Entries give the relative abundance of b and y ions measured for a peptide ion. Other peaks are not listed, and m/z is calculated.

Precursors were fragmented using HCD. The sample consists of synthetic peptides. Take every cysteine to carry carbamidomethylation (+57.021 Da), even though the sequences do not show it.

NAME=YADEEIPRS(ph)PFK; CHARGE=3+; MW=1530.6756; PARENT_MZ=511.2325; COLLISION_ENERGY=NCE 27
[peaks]
* 147.113 ... 170 <y1>
* 235.108 ... 240 <b2>
* 294.181 ... 50 <y2>
* 350.135 ... 60 <b3>
* 391.234 ... 200 <y3>
* 406.197 ... 90 <y6^2>
* 462.739 ... 330 <y7^2>
* 527.260 ... 110 <y8^2>
* 558.232 ... 60 <y4>
* 591.781 ... 190 <y9^2>
* 649.295 ... 940 <y10^2>
* 684.813 ... 1000 <y11^2>
* 811.386 ... 370 <y6>
* 1053.513 ... 40 <y8>

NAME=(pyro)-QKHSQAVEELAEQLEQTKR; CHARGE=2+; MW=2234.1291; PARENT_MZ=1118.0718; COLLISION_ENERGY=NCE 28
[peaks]
* 175.119 ... 630 <y1>
* 303.214 ... 60 <y2>
* 377.193 ... 110 <b3>
* 404.262 ... 170 <y3>
* 464.225 ... 230 <b4>
* 532.320 ... 280 <y4>
* 592.284 ... 330 <b5>
* 661.363 ... 210 <y5>
* 663.321 ... 630 <b6>
* 762.389 ... 810 <b7>
* 774.447 ... 250 <y6>
* 886.463 ... 70 <y15^2>
* 891.432 ... 420 <b8>
* 902.505 ... 390 <y7>
* 929.979 ... 300 <y16^2>
* 998.508 ... 1000 <y17^2>
* 1020.474 ... 410 <b9>
* 1031.548 ... 420 <y8>
* 1102.585 ... 740 <y9>
* 1133.559 ... 490 <b10>
* 1204.596 ... 280 <b11>
* 1215.669 ... 500 <y10>
* 1333.638 ... 220 <b12>
* 1344.712 ... 480 <y11>
* 1461.697 ... 110 <b13>
* 1473.754 ... 790 <y12>
* 1572.823 ... 380 <y13>
* 1574.781 ... 70 <b14>
* 1643.860 ... 380 <y14>
* 1771.918 ... 80 <y15>
* 1858.950 ... 100 <y16>

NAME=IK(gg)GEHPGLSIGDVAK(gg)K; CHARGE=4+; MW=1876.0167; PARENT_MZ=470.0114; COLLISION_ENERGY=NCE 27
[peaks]
* 147.113 ... 80 <y1>
* 280.182 ... 40 <y4^2>
* 337.695 ... 100 <y5^2>
* 340.180 ... 60 <b5^2>
* 345.186 ... 30 <b9^3>
* 356.229 ... 80 <b2>
* 366.206 ... 10 <y6^2>
* 367.880 ... 20 <y10^3>
* 388.706 ... 20 <b6^2>
* 389.251 ... 90 <y2>
* 400.231 ... 50 <y11^3>
* 401.888 ... 30 <b11^3>
* 413.251 ... 20 <b3>
* 417.217 ... 90 <b7^2>
* 460.288 ... 300 <y3>
* 473.759 ... 190 <b8^2>
* 488.932 ... 20 <y13^3>
* 496.932 ... 20 <b14^3>
* 517.275 ... 870 <b9^2>
* 542.293 ... 40 <b4>
* 559.356 ... 90 <y4>
* 573.817 ... 160 <b10^2>
* 599.843 ... 20 <y11^2>
* 602.328 ... 300 <b11^2>
* 659.841 ... 1000 <b12^2>
* 674.383 ... 340 <y5>
* 679.352 ... 490 <b5>
* 709.375 ... 70 <b13^2>
* 731.405 ... 110 <y6>
* 732.894 ... 40 <y13^2>
* 744.894 ... 70 <b14^2>
* 776.405 ... 40 <b6>
* 833.426 ... 20 <b7>
* 946.510 ... 20 <b8>
* 1033.542 ... 20 <b9>